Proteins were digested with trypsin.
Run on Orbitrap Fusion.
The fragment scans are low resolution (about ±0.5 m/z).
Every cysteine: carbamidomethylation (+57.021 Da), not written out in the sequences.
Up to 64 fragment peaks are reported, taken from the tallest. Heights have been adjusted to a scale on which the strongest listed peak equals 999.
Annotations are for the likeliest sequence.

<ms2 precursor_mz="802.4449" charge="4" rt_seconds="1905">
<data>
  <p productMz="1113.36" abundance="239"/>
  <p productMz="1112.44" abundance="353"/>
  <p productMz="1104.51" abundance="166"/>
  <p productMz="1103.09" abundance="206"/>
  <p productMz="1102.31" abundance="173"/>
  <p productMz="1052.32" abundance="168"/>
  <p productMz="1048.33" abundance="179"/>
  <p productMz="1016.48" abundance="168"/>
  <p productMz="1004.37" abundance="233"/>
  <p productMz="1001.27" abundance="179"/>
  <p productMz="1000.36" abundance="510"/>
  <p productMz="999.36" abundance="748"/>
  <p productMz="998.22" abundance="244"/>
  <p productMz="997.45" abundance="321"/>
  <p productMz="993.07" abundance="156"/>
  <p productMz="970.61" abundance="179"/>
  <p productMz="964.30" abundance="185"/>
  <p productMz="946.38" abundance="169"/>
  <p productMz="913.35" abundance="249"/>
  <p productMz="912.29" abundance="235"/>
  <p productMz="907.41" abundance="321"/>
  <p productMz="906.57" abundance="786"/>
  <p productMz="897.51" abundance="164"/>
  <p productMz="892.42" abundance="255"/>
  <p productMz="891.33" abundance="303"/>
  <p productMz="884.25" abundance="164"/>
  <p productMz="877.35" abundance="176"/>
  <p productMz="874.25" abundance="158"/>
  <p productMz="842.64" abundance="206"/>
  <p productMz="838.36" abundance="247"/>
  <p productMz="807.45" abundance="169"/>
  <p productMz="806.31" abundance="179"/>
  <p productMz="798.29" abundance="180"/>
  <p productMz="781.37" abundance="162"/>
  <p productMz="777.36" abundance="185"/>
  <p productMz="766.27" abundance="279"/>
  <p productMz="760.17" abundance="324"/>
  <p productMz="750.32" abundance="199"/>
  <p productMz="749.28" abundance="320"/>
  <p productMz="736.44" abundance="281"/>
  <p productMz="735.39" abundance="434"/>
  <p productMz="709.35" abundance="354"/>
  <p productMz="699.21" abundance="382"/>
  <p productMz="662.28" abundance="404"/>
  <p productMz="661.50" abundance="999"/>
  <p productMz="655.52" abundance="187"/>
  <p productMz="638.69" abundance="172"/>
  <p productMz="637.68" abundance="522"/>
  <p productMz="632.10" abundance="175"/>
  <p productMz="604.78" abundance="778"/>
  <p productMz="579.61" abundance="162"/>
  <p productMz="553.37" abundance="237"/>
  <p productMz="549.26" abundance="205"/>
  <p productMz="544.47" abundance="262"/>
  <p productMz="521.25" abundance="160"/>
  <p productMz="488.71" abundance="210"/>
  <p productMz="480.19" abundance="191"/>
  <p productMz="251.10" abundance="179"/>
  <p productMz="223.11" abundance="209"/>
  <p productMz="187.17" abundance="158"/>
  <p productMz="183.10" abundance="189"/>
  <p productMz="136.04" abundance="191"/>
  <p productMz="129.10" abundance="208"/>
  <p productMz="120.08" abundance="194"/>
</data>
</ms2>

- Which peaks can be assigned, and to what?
  y7 (749.28), y8 (912.29), y9 (999.36), y10 (1112.44), y19 2+ (1016.48), y21 2+ (1102.31), y21 3+ (735.39), b5 (549.26), b7 (777.36), b8 (891.33), b9 (1004.37), b10 2+ (553.37), b16 2+ (838.36), b17 2+ (906.57), b17 3+ (604.78), b18 3+ (637.68), b19 3+ (661.50), b20 3+ (699.21), b21 2+ (1104.51), b17-H2O 2+ (897.51), a5 (521.25), y6 or b6 (662.28), Imm-Y (136.04), y7 isotope (750.32), y9 isotope (1000.36), y10 isotope (1113.36)

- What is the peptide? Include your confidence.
  GIQHLLDNLTAAGKLEHVALLSYSTTAELK - confident